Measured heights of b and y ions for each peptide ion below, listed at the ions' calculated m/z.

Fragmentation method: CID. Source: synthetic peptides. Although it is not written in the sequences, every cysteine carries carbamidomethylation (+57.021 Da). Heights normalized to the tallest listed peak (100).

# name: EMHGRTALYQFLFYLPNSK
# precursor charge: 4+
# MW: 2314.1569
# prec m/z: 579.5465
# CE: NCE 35
m/e       rel_int   label
204.429   0.1       b5(3+)
223.124   1.2       y4(2+)
228.089   0.1       b4(2+)
234.145   0.4       y2
238.111   0.1       b6(3+)
261.090   1.0       b2
279.666   2.0       y5(2+)
299.485   0.1       b8(3+)
306.140   0.1       b5(2+)
348.188   0.7       y3
353.840   0.2       b9(3+)
356.663   0.5       b6(2+)
361.198   9.9       y6(2+)
392.182   0.4       b7(2+)
396.526   2.3       b10(3+)
398.149   0.4       b3
434.732   18.7      y7(2+)
445.241   53.2      y4
445.549   53.2      b11(3+)
448.724   0.7       b8(2+)
455.171   0.2       b4
491.274   5.5       y8(2+)
530.256   3.3       b9(2+)
558.325   20.3      y5
564.808   2.4       y9(2+)
586.620   11.9      b14(3+)
594.285   12.8      b10(2+)
611.272   0.4       b5
628.837   0.3       y10(2+)
640.012   0.2       y16(3+)
656.666   0.2       b16(3+)
667.819   100.0     b11(2+)
685.699   0.8       y17(3+)
710.369   1.9       y11(2+)
712.320   0.4       b6
721.388   43.1      y6
723.691   5.9       b18(3+)
724.361   90.2      b12(2+)
729.379   0.4       y18(3+)
797.895   50.0      b13(2+)
802.430   0.1       y13(2+)
868.456   45.0      y7
879.427   35.6      b14(2+)
896.441   0.5       b8
935.969   3.1       b15(2+)
959.515   0.1       y16(2+)
981.540   1.6       y8
984.495   0.2       b16(2+)
1041.517  0.1       b17(2+)
1059.504  0.4       b9
1093.564  0.1       y18(2+)
1128.609  0.2       y9
1187.563  0.1       b10
1334.631  0.1       b11

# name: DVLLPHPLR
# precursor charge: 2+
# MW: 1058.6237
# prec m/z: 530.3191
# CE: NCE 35
m/e       rel_int   label
175.119   1.2       y1
215.103   10.9      b2
261.661   4.2       y4(2+)
288.203   0.4       y2
310.187   7.6       y5(2+)
328.187   49.5      b3
366.729   7.4       y6(2+)
385.256   9.5       y3
423.271   17.4      y7(2+)
441.271   18.9      b4
443.263   0.2       b8(2+)
472.806   5.7       y8(2+)
522.315   9.5       y4
538.324   0.2       b5
619.367   100.0     y5
675.382   4.4       b6
732.452   11.2      y6
772.435   0.6       b7
845.536   8.0       y7
885.519   1.5       b8

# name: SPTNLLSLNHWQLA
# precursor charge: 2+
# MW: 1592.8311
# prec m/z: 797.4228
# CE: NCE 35
m/e       rel_int   label
286.140   0.8       b3
331.198   1.4       y3
400.183   2.5       b4
441.235   0.2       y7(2+)
513.267   10.5      b5
517.277   2.7       y4
539.288   3.7       b10(2+)
541.293   0.8       y9(2+)
597.835   0.4       y10(2+)
626.351   16.3      b6
632.328   5.1       b11(2+)
654.336   9.0       y5
696.357   99.8      b12(2+)
705.380   4.1       y12(2+)
713.383   6.2       b7
752.899   100.0     b13(2+)
753.907   11.1      y13(2+)
768.379   21.9      y6
826.467   5.8       b8
881.463   16.0      y7
940.510   4.0       b9
968.495   45.2      y8
1077.569  12.4      b10
1081.579  31.6      y9
1194.663  5.8       y10
1263.648  14.8      b11
1308.706  3.6       y11
1391.707  19.0      b12
1409.754  2.2       y12

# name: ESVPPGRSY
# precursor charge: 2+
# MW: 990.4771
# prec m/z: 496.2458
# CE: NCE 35
m/e       rel_int   label
182.081   1.6       y1
217.082   0.9       b2
269.113   2.2       y2
290.148   0.3       y5(2+)
316.150   4.9       b3
338.674   100.0     y6(2+)
388.208   4.7       y7(2+)
405.709   2.1       b8(2+)
413.203   0.4       b4
425.214   0.6       y3
482.236   2.0       y4
510.256   0.1       b5
567.277   0.2       b6
579.289   7.9       y5
676.341   34.1      y6
723.378   0.8       b7
775.410   0.9       y7
810.410   0.8       b8
862.442   0.2       y8

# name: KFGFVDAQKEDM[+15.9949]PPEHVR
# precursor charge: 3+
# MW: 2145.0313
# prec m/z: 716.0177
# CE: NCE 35
m/e       rel_int   label
206.127   0.3       y3(2+)
274.187   2.4       y2
276.171   3.4       b2
290.168   1.0       b5(2+)
319.174   1.0       y5(2+)
333.192   1.0       b3
367.701   14.9      y6(2+)
383.200   1.9       b7(2+)
411.246   8.9       y3
441.219   11.3      y7(2+)
447.229   1.9       b8(2+)
480.261   4.1       b4
511.277   3.1       b9(2+)
540.289   3.6       y4
563.253   4.2       y9(2+)
575.798   9.2       b10(2+)
579.329   8.8       b5
627.301   8.4       y10(2+)
633.312   27.3      b11(2+)
637.342   16.7      y5
691.330   9.5       y11(2+)
706.829   41.4      b12(2+)
726.849   20.3      y12(2+)
734.394   49.0      y6
755.356   3.5       b13(2+)
765.393   4.9       b7
784.362   17.1      y13(2+)
833.896   19.0      y14(2+)
868.403   7.3       b15(2+)
881.430   23.8      y7
893.452   11.4      b8
907.431   8.9       y15(2+)
935.941   58.1      y16(2+)
936.933   21.3      b16(2+)
986.467   13.2      b17(2+)
996.457   12.1      y8
1009.475  100.0     y17(2+)
1021.547  4.9       b9
1125.499  6.6       y9
1150.589  1.7       b10
1253.594  1.7       y10
1265.616  4.8       b11
1381.653  0.3       y11
1412.651  1.8       b12
1452.690  0.4       y12
1567.717  0.3       y13

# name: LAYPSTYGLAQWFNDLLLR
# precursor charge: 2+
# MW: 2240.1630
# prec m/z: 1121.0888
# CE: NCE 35
m/e       rel_int   label
348.192   0.8       b3
401.287   3.2       y3
445.245   0.4       b4
514.371   4.3       y4
532.277   3.1       b5
629.398   3.3       y5
633.324   7.0       b6
638.346   1.4       y10(2+)
723.399   1.1       y12(2+)
743.441   10.4      y6
796.388   7.4       b7
853.409   2.9       b8
855.454   4.3       y14(2+)
890.509   16.8      y7
947.497   100.0     y16(2+)
966.493   8.4       b9
1029.028  41.8      y17(2+)
1037.530  6.3       b10
1064.547  15.0      y18(2+)
1076.589  20.1      y8
1165.589  3.3       b11
1204.647  18.0      y9
1275.684  36.2      y10
1351.668  5.4       b12
1388.769  1.6       y11
1445.790  19.6      y12
1498.737  3.7       b13
1608.853  14.5      y13
1612.779  2.3       b14
1709.901  2.4       y14
1796.933  2.0       y15
1840.891  2.0       b16
1893.986  2.5       y16
1953.974  2.6       b17

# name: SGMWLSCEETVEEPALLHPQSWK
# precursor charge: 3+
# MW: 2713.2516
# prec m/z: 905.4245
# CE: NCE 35
m/e       rel_int   label
276.101   2.0       b3
323.171   1.3       y5(2+)
333.192   0.6       y2
391.701   0.7       y6(2+)
420.224   1.8       y3
448.243   1.7       y7(2+)
462.181   21.5      b4
504.785   1.9       y8(2+)
540.303   3.0       y9(2+)
548.283   4.7       y4
575.265   44.8      b5
645.336   21.7      y5
653.351   9.8       y11(2+)
662.297   9.4       b6
717.872   21.9      y12(2+)
767.407   12.7      y13(2+)
782.394   30.7      y6
822.327   4.9       b7
895.478   13.6      y7
951.370   4.4       b8
1008.562  2.9       y8
1026.988  100.0     y17(2+)
1079.600  2.6       y9
1080.412  7.6       b9
1148.025  2.5       b20(2+)
1176.652  20.0      y10
1181.460  3.1       b10
1280.529  5.0       b11
1284.580  2.3       b22(2+)
1285.606  2.9       y21(2+)
1305.695  3.6       y11
1434.738  4.2       y12
1533.806  1.3       y13
1538.614  5.9       b13
1634.854  0.5       y14
1706.704  1.0       b15
1932.872  0.4       b17

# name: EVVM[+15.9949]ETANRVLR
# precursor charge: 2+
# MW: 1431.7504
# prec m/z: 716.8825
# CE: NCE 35
m/e       rel_int   label
229.118   16.9      b2
288.203   12.2      y2
328.187   14.0      b3
387.271   38.5      y3
415.254   100.0     y7(2+)
475.222   7.5       b4
479.775   28.7      y8(2+)
523.750   12.5      b9(2+)
543.373   13.1      y4
553.293   25.1      y9(2+)
573.285   8.3       b10(2+)
602.827   50.2      y10(2+)
604.265   10.5      b5
652.361   92.3      y11(2+)
657.415   10.6      y5
705.312   10.7      b6
728.453   2.1       y6
829.500   40.3      y7
890.392   0.9       b8
1046.494  10.1      b9
1145.562  13.5      b10
1258.646  67.6      b11

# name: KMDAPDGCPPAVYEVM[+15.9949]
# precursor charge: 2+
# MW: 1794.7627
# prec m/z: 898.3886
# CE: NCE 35
m/e       rel_int   label
260.143   0.2       b2
265.122   8.6       y2
375.170   2.8       b3
394.164   4.0       y3
438.173   0.3       b8(2+)
446.207   6.7       b4
535.226   0.3       b10(2+)
543.260   0.5       b5
557.228   27.7      y4
620.278   3.4       b12(2+)
656.296   9.4       y5
658.286   11.2      b6
701.810   2.8       b13(2+)
715.308   5.8       b7
727.333   1.3       y6
766.331   23.1      b14(2+)
815.866   86.6      b15(2+)
824.386   8.2       y7
875.339   100.0     b8
921.439   93.6      y8
972.391   3.8       b9
1069.444  1.3       b10
1081.469  4.6       y9
1138.491  8.0       y10
1140.481  14.7      b11
1239.550  42.2      b12
1253.518  0.5       y11
1350.570  11.8      y12
1402.613  16.2      b13
1421.608  3.8       y13
1531.656  15.8      b14
1536.635  3.1       y14
1630.724  6.3       b15

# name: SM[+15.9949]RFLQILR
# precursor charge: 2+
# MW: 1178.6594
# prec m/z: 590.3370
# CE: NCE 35
m/e       rel_int   label
175.119   38.0      y1
235.075   2.9       b2
265.176   0.5       y4(2+)
288.203   19.4      y2
390.197   2.5       b6(2+)
391.176   23.4      b3
395.253   1.4       y6(2+)
401.287   26.4      y3
446.739   9.8       b7(2+)
473.303   27.7      y7(2+)
503.281   10.9      b8(2+)
529.346   36.4      y4
538.244   24.1      b4
546.821   6.0       y8(2+)
642.430   38.0      y5
651.328   9.4       b5
779.387   20.6      b6
789.498   82.4      y6
892.471   35.1      b7
945.599   1.3       y7
1005.555  100.0     b8
1092.635  0.5       y8

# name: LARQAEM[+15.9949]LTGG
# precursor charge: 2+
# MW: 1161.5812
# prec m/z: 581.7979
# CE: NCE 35
m/e       rel_int   label
185.128   0.2       b2
234.108   5.2       y3
335.188   0.1       b6(2+)
341.230   1.6       b3
347.193   2.1       y4
408.705   3.2       b7(2+)
465.247   12.0      b8(2+)
469.288   1.5       b4
489.737   0.7       y9(2+)
494.228   7.5       y5
515.771   100.0     b9(2+)
540.325   3.9       b5
544.282   19.3      b10(2+)
623.271   1.5       y6
669.368   6.0       b6
694.308   0.4       y7
816.403   7.2       b7
822.366   1.2       y8
929.487   16.5      b8
978.467   1.0       y9
1030.535  2.3       b9
1049.504  0.1       y10

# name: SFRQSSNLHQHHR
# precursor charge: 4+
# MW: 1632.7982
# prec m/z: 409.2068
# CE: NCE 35
m/e       rel_int   label
156.593   2.9       y2(2+)
175.119   12.1      y1
225.122   1.0       y3(2+)
235.108   9.4       b2
260.137   9.5       b4(2+)
303.653   5.6       b5(2+)
312.178   5.0       y2
343.509   5.1       y8(3+)
347.169   4.2       b6(2+)
353.177   8.0       b9(3+)
357.681   14.4      y5(2+)
372.520   11.9      y9(3+)
391.209   44.5      b3
414.223   6.4       y6(2+)
415.206   0.5       y10(3+)
441.550   2.6       b11(3+)
449.237   2.9       y3
460.733   1.3       b8(2+)
467.240   100.0     y11(3+)
471.244   57.6      y7(2+)
487.236   13.3      b12(3+)
514.760   41.0      y8(2+)
516.263   36.9      y12(3+)
519.267   5.7       b4
529.262   10.8      b9(2+)
558.276   14.2      y9(2+)
577.295   4.2       y4
593.292   1.2       b10(2+)
606.299   4.3       b5
622.306   1.1       y10(2+)
661.821   2.4       b11(2+)
693.331   0.4       b6
700.356   0.3       y11(2+)
714.354   0.2       y5
730.351   0.4       b12(2+)
807.374   1.5       b7
920.458   0.7       b8

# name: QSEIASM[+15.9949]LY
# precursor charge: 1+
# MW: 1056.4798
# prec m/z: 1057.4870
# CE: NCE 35
m/e       rel_int   label
295.165   0.4       y2
345.140   2.5       b3
442.201   8.0       y3
458.225   3.5       b4
529.233   20.0      y4
529.262   20.0      b5
600.270   15.1      y5
616.294   4.6       b6
713.354   18.2      y6
763.329   29.2      b7
842.396   8.6       y7
876.413   100.0     b8
929.428   1.2       y8

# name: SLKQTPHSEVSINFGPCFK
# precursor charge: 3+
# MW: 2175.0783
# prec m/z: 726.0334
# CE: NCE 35
m/e       rel_int   label
227.610   2.0       y3(2+)
229.142   0.5       b4(2+)
276.136   2.1       y4(2+)
294.181   3.5       y2
328.192   0.9       b6(2+)
329.218   3.5       b3
378.181   2.8       y6(2+)
396.722   19.1      b7(2+)
435.202   4.9       y7(2+)
440.238   12.3      b8(2+)
454.212   16.5      y3
457.277   12.1      b4
504.759   41.7      b9(2+)
551.265   50.8      y4
554.293   41.4      b10(2+)
558.325   15.2      b5
597.809   44.7      b11(2+)
608.286   71.9      y5
649.316   3.0       y11(2+)
654.351   41.3      b12(2+)
655.377   17.9      b6
711.373   64.3      b13(2+)
755.354   53.4      y6
761.361   16.1      y13(2+)
784.907   48.4      b14(2+)
792.436   12.4      b7
809.888   46.3      y14(2+)
813.418   39.8      b15(2+)
860.412   19.9      y15(2+)
861.944   8.3       b16(2+)
869.397   100.0     y7
879.468   6.1       b8
924.441   32.8      y16(2+)
941.959   7.1       b17(2+)
982.482   39.3      y8
988.488   83.5      y17(2+)
1008.511  9.3       b9
1015.494  27.0      b18(2+)
1045.030  2.3       y18(2+)
1069.514  79.8      y9
1107.579  8.7       b10
1168.582  22.4      y10
1194.611  4.5       b11
1297.625  10.0      y11
1307.695  2.0       b12
1384.657  14.9      y12
1421.738  1.0       b13
1618.768  0.7       y14
1625.828  0.3       b15